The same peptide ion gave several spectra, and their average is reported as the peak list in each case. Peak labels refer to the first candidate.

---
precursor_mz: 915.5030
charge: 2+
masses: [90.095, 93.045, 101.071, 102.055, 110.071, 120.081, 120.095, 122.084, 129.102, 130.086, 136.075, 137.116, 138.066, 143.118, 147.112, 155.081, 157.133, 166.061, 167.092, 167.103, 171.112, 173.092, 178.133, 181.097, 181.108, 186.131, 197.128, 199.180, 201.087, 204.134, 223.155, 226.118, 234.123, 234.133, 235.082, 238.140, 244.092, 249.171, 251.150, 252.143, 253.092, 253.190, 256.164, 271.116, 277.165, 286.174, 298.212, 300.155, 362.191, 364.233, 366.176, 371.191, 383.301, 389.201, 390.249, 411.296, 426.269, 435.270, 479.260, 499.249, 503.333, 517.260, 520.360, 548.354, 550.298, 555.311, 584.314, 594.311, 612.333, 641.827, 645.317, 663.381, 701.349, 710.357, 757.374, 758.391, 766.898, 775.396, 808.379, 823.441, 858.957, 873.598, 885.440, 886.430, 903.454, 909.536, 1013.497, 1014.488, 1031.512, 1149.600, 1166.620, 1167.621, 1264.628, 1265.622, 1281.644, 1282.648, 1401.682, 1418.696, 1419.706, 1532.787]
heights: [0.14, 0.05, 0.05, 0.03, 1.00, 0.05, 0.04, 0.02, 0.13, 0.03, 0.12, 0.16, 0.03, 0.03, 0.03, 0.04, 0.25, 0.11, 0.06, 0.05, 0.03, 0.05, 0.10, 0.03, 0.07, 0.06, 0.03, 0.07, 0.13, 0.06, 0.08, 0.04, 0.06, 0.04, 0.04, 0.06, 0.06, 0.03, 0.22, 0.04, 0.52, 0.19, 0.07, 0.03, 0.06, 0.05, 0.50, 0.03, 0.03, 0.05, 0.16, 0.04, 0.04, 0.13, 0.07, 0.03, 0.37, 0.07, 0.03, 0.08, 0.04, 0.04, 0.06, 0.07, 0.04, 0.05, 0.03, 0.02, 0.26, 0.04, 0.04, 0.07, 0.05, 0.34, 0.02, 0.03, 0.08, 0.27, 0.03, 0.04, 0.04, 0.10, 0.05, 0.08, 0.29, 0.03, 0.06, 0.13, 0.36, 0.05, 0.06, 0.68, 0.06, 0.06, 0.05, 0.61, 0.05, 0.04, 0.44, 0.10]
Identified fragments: y2 at 256.164, y4 at 426.269, y5 at 555.311, y6 at 612.333, y7 at 775.396, y8 at 903.454, y9 at 1031.512, y10 at 1167.621, y10^2 at 584.314, y11 at 1282.648, y11^2 at 641.827, y12 at 1419.706, y12^2 at 710.357, y13 at 1532.787, y13^2 at 766.898, y15^2 at 858.957, b3 at 298.212, b4 at 411.296, b5 at 548.354, b6 at 663.381, b15^2 at 823.441, y8-H2O at 885.440, y8-NH3 at 886.430, y9-H2O at 1013.497, y9-NH3 at 1014.488, y10-H2O at 1149.600, y11-H2O at 1264.628, y11-NH3 at 1265.622, y12-H2O^2 at 701.349, b8-H2O at 909.536, a2 at 157.133, a4 at 383.301, a5 at 520.360, internal-GL-CO at 143.118, internal-GL at 171.112, internal-IH-CO at 223.155, internal-GEG at 244.092, internal-IH at 251.150, internal-DK[Label:13C(6)15N(2)] at 252.143, internal-HD at 253.092, internal-EGL at 300.155, internal-IIH at 364.233, internal-IHD at 366.176, internal-EGLA at 371.191, internal-HDK[Label:13C(6)15N(2)] at 389.201, internal-AIIH at 435.270, internal-IIHD at 479.260, internal-HDK[Label:13C(6)15N(2)]Q at 517.260, imm. Q at 101.071, imm. E at 102.055, imm. H at 110.071, imm. Y at 136.075
Top hit: IAIIHDK[Label:13C(6)15N(2)]QQYGEGLAR[Label:13C(6)15N(4)] (confidence 99%)
Modifications: a heavy SILAC label on K7 and a heavy SILAC label on R16
Species: Escherichia coli

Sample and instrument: Material from Escherichia coli was analysed. The data were collected using HCD fragmentation.